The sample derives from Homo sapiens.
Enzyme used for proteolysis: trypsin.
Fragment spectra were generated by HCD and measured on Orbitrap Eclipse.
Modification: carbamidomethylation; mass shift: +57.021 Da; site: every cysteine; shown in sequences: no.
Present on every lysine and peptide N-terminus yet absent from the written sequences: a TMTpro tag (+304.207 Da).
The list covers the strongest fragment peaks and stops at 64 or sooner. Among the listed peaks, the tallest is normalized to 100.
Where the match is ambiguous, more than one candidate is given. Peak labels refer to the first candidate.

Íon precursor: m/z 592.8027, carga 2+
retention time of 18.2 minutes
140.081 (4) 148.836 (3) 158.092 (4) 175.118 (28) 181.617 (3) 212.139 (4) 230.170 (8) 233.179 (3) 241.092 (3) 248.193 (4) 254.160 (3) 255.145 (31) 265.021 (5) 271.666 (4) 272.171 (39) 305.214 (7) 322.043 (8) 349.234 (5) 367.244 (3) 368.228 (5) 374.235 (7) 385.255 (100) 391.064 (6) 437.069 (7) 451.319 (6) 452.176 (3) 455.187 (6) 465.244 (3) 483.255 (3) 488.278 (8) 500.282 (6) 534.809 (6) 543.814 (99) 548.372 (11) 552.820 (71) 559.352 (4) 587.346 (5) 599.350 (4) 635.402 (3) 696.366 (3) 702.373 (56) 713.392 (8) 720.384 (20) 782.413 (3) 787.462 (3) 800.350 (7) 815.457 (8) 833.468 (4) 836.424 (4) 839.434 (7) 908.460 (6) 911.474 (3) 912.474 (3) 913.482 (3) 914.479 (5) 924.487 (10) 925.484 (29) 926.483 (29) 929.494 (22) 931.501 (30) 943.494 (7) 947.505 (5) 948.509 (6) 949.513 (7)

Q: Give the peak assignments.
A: 158.092 (y1-NH3); 175.118 (y1); 254.160 (y2-H2O); 255.145 (y2-NH3); 272.171 (y2); 305.214 (tag ion); 367.244 (y3-H2O); 368.228 (y3-NH3); 385.255 (y3); 483.255 (y4-NH3); 488.278 (b2-H3PO4); 500.282 (y4); 543.814 (p-H3PO4++); 587.346 (b3-H3PO4); 599.350 (y5); 696.366 (y6-NH3); 702.373 (b4-H3PO4); 713.392 (y6); 800.350 (b4); 815.457 (b5-H3PO4)

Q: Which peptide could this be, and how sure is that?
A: S(ph)NVDIPR
Reliability: high

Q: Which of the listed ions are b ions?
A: b4.

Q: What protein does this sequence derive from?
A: Membrane-associated phosphatidylinositol transfer protein 2 (PITPNM2, Q9BZ72), residues 644 to 650.

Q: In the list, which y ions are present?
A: y1, y2, y3, y4, y5 and y6.

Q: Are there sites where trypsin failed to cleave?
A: No.